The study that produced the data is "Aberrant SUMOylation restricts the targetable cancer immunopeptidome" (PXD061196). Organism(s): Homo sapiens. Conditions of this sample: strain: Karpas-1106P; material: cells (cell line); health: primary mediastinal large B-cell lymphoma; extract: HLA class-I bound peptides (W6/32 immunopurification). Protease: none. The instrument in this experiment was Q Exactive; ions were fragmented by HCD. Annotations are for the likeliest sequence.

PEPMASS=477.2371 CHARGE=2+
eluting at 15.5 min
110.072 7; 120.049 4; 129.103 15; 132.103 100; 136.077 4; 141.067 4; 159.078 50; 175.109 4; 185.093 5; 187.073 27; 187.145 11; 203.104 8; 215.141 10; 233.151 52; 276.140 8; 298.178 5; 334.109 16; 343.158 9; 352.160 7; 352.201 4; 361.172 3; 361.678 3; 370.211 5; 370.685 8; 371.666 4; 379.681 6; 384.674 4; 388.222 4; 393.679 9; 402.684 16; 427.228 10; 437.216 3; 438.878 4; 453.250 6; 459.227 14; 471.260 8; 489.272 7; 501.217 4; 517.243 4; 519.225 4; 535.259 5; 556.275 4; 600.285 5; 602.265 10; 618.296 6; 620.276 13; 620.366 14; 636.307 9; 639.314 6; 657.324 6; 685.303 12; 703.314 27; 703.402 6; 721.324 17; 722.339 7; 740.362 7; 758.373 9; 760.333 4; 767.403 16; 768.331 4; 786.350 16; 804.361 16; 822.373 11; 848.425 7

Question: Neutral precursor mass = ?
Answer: Evaluating 2 × (m/z − 1.00728) gives 952.460 Da.

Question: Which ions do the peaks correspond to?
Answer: y1 = 132.103; y2 = 233.151; y6 = 620.366; y7 = 767.403; b2 = 187.073; b3 = 334.109; b5 = 519.225; b6 = 620.276; b7 = 721.324; b8 = 822.373; y2-H2O = 215.141; y7-CH4SO = 703.402; b5-H2O = 501.217; b6-CH4SO = 556.275; b6-H2O = 602.265; b7-CH4SO = 657.324; b7-H2O = 703.314; b7-H2O++ = 352.160; b8-CH4SO = 758.373; b8-H2O = 804.361; b8-H2O++ = 402.684; a2 = 159.078; internal-TT-CO = 175.109; internal-TT-H2O = 185.093; internal-TT = 203.104; internal-M[Oxidation]K = 276.140; internal-GTTT = 361.172; internal-KGTT = 388.222

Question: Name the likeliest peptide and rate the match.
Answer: DAM[Oxidation]KGTTTI [very high, 99%]